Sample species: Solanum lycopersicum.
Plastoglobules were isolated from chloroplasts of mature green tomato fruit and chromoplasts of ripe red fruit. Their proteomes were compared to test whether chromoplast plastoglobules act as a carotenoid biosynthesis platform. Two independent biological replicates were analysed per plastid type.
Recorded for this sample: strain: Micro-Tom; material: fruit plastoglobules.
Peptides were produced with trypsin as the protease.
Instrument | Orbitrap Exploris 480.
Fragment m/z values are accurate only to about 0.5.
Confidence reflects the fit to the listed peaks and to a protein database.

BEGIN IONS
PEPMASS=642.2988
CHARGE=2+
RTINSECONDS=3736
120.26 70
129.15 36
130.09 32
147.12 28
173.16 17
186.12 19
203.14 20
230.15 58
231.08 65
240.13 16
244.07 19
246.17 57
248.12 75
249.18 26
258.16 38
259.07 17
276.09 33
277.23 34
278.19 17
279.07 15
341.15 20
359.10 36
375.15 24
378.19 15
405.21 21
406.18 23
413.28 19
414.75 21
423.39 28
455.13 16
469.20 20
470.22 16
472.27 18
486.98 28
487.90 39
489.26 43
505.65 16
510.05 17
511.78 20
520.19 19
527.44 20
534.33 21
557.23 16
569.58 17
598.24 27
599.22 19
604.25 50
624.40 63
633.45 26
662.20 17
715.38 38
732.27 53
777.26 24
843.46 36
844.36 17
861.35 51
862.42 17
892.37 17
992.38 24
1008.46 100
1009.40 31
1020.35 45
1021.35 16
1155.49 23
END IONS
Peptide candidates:
1. QFFEQDNEVK	very strong, 99%
Precursor mass error: +0.1 ppm
Explained intensity: 48%
Bond coverage: 9 of 9
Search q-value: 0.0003
Precursor neutral mass: 1282.583 Da
Interpreted peaks:
  147.12 y1
  246.17 y2
  375.15 y3
  489.26 y4
  604.25 y5
  732.27 y6
  861.35 y7
  1008.46 y8
  1155.49 y9
  276.09 b2
  129.15 y1-H2O
  472.27 y4-NH3
  258.16 b2-H2O
  405.21 b3-H2O
  406.18 b3-NH3
  662.20 b5-H2O
  777.26 b6-H2O
  892.37 b7-NH3
  1020.35 b8-H2O
  248.12 a2
  633.45 parent-H2O++
  120.26 imm(F)
  862.42 y7 M+1
  1009.40 y8 M+1